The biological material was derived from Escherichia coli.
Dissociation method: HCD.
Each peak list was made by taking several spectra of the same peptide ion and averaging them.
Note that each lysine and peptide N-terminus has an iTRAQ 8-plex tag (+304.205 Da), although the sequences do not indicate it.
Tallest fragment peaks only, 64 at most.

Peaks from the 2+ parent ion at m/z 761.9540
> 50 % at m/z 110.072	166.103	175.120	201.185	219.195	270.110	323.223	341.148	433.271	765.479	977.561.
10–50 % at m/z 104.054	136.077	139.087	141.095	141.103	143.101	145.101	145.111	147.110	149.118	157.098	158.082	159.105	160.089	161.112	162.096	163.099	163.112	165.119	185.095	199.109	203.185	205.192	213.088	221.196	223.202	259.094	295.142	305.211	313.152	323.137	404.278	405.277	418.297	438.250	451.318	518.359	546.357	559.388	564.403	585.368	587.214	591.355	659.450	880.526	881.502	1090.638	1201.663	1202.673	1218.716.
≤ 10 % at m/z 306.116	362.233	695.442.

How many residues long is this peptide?
Peptide length = 11 residues.

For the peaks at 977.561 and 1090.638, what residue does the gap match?
The gap amounts to 113.077; the matching residue is leucine or isoleucine (L/I) at residue mass 113.084.

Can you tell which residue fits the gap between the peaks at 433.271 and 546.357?
Gap: 113.086 | Match: leucine or isoleucine (L/I) | Residue mass: 113.084

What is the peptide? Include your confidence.
QLPN(+0.98)ALGHLVR (confidence 99%)

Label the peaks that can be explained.
110.072 Imm-H, 175.120 y1, 305.211 tag ion, 405.277 a1, 433.271 b1, 518.359 a2, 546.357 b2, 765.479 y7, 977.561 y9, 1090.638 y10

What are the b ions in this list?
b1 and b2.

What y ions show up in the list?
y1, y7, y9 and y10.